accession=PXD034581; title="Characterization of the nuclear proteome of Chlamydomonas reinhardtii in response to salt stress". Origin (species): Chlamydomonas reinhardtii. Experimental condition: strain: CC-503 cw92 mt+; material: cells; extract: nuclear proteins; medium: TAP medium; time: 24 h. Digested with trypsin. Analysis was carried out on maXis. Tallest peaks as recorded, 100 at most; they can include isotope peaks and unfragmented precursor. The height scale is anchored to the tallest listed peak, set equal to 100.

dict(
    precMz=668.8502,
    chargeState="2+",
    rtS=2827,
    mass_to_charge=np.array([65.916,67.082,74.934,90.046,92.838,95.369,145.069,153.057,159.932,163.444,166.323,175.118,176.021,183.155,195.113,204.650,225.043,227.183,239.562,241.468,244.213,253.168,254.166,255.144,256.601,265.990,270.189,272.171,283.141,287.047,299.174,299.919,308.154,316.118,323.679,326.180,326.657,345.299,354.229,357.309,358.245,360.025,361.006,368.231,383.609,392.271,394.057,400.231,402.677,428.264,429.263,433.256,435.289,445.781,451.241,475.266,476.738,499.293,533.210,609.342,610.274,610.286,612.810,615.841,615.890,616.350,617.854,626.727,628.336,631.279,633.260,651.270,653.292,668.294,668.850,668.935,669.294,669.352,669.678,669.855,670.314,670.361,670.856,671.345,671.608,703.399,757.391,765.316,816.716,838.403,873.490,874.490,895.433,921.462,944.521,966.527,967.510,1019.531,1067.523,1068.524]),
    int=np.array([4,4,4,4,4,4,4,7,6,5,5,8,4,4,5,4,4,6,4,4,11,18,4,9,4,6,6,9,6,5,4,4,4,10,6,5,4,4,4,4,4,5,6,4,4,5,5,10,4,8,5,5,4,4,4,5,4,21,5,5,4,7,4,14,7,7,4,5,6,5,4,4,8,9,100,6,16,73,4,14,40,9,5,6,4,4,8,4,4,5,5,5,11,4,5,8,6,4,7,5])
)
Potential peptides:
  LRFYEEGVAPR (very strong, 99%)
Formula: C61H93N17O17
Calculated mass: 1335.6935 Da
Precursor error: -5.7 ppm
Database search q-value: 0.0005
Source protein: Nucleolar protein 56 (CHLRE_12g525200v5, A0A2K3D4E7)
Position in protein: 407-417
Species: Chlamydomonas reinhardtii
Precursor neutral mass: 1335.686 Da
Peak identities: y1+ = 175.118, b2-NH3+ = 253.168, y2-NH3+ = 255.144, b2+ = 270.189, y2+ = 272.171, y3-NH3+ = 326.180, b3-NH3+ = 400.231, y5+ = 499.293, y6+ = 628.336, precursor++ = 668.850, precursor++ M+1 = 669.352, precursor++ M+2 = 669.855, precursor++ M+3 = 670.361, y7+ = 757.391, b6+ = 838.403, b7+ = 895.433, y9+ = 1067.523, y9+ M+1 = 1068.524